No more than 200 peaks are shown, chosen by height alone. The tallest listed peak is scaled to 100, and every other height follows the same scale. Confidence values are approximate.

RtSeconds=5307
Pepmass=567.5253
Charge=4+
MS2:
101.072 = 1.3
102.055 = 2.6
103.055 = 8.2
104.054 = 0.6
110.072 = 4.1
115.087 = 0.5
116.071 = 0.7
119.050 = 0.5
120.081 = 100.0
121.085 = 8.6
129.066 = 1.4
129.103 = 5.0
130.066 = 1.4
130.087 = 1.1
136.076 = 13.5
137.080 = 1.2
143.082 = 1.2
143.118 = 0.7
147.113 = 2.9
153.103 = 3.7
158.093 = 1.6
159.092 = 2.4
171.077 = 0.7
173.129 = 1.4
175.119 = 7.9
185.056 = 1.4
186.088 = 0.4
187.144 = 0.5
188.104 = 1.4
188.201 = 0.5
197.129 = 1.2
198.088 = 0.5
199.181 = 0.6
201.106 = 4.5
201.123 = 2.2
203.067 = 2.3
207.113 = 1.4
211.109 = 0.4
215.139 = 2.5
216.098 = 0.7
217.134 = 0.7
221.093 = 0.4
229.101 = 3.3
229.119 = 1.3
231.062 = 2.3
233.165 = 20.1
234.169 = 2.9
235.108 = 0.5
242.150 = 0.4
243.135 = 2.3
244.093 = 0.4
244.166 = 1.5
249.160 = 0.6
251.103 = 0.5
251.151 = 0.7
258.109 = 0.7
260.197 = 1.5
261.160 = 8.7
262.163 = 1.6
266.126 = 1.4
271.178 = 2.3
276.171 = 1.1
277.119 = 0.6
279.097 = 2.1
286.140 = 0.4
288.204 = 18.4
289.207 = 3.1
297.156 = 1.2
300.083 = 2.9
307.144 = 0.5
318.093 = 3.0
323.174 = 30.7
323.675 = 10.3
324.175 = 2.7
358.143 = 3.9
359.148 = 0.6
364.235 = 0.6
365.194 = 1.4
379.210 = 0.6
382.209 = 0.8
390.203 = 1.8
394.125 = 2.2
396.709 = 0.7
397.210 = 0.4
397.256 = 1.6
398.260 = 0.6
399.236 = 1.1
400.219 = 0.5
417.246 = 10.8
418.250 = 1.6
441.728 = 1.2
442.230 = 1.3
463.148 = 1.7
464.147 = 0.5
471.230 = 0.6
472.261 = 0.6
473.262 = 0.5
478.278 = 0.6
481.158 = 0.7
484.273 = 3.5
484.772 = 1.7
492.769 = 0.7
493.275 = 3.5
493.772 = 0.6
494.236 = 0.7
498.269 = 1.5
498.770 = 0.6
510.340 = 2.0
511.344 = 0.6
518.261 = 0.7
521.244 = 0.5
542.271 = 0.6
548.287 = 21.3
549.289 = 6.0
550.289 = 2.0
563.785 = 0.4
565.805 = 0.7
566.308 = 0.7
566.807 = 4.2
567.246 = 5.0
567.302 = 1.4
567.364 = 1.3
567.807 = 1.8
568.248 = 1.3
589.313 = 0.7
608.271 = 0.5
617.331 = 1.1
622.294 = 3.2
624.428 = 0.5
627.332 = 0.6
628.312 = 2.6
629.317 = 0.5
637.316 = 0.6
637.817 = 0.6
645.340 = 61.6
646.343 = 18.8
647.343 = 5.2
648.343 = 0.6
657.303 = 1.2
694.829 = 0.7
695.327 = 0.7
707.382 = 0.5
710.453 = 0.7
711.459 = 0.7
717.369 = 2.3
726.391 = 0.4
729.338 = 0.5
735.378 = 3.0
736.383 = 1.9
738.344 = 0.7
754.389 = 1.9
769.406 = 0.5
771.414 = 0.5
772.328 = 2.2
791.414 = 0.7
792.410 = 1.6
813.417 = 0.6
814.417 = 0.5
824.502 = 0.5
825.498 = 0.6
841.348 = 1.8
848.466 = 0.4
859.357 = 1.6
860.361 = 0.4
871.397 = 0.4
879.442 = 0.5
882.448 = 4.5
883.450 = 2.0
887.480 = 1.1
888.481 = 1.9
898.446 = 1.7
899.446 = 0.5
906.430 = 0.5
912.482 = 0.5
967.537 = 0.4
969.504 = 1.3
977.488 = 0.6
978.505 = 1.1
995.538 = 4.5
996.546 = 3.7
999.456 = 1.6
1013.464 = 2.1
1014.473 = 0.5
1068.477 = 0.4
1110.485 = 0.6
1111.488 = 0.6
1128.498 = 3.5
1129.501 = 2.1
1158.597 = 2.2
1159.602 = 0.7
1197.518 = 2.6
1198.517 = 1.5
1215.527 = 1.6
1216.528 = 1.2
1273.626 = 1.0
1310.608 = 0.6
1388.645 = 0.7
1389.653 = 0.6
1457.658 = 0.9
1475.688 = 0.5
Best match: FLEQVHQLYDDSFPMEIR
How sure: 99%
Mods: none
Molecular formula: C103H151N25O31S
Theoretical neutral mass: 2266.0729 Da
Intensity explained: 76%
From protein: Signal transducer and activator of transcription 1-alpha/beta (STAT1, P42224)
Residues: 14-31
Organism: Homo sapiens
Residues the ladder does not order: F1-L2
What each peak is: 175.12 -> y1, 288.20 -> y2, 417.25 -> y3, 548.29 -> y4, 645.34 -> y5, 323.17 -> y5++, 792.41 -> y6, 396.71 -> y6++, 879.44 -> y7, 261.16 -> b2, 390.20 -> b3, 518.26 -> b4, 617.33 -> b5, 754.39 -> b6, 882.45 -> b7, 441.73 -> b7++, 995.54 -> b8, 498.27 -> b8++, 1158.60 -> b9, 1273.63 -> b10, 637.32 -> b10++, 1388.65 -> b11, 694.83 -> b11++, 1475.69 -> b12, 738.34 -> b12++, 158.09 -> y1-NH3, 271.18 -> y2-NH3, 399.24 -> y3-H2O, 400.22 -> y3-NH3, 627.33 -> y5-H2O, 628.31 -> y5-NH3, 978.51 -> b8-NH3, 729.34 -> b12-H2O++, 233.17 -> a2, 726.39 -> a6, 967.54 -> a8, 185.06 -> int. DS-H2O, 201.11 -> int. PM-CO, 203.07 -> int. DS, 207.11 -> int. SF-CO, 215.14 -> int. LE-CO, 229.10 -> int. PM, 231.06 -> int. DD, 235.11 -> int. SF, 242.15 -> int. QL, 243.14 -> int. LE, 251.10 -> int. YD-CO, 258.11 -> int. EQ, 266.13 -> int. HQ, 279.10 -> int. YD, 300.08 -> int. DDS-H2O, 318.09 -> int. DDS, 358.14 -> int. PME, 365.19 -> int. QVH, 379.21 -> int. HQL, 394.13 -> int. YDD, 471.23 -> int. PMEI, 478.28 -> int. VHQL, 481.16 -> int. YDDS, 494.24 -> int. EQVH, 542.27 -> int. HQLY, 101.07 -> Q immonium, 102.06 -> E immonium, 104.05 -> M immonium, 110.07 -> H immonium, 120.08 -> F immonium, 136.08 -> Y immonium, 121.09 -> F immonium isotope, 137.08 -> Y immonium isotope, 234.17 -> a2 isotope, 262.16 -> b2 isotope, 289.21 -> y2 isotope, 323.68 -> y5++ isotope, 324.18 -> y5++ 2nd isotope, 359.15 -> int. PME isotope, 397.21 -> y6++ isotope, 418.25 -> y3 isotope, 442.23 -> b7++ isotope, 498.77 -> b8++ isotope, 549.29 -> y4 isotope, 550.29 -> y4 2nd isotope, 629.32 -> y5-NH3 isotope, 637.82 -> b10++ isotope, 646.34 -> y5 isotope, 647.34 -> y5 2nd isotope, 648.34 -> y5 3rd isotope, 695.33 -> b11++ isotope, 883.45 -> b7 isotope, 996.55 -> b8 isotope, 1159.60 -> b9 isotope, 1389.65 -> b11 isotope
Apparently also in the isolation window: NTVEIFKFEEAENSLLHLK, 4+, precursor 566.05. Ions: 147.11 -> y1, 216.10 -> b2, 260.20 -> y2, 397.26 -> y3, 510.34 -> y4, 710.45 -> y6, 824.50 -> y7

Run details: The sample originates from Homo sapiens. Sample details: material: kidney tissue; method: LC-MS/MS, Q Exactive HF. Protein cleavage by trypsin. The peptide ions were fragmented by HCD.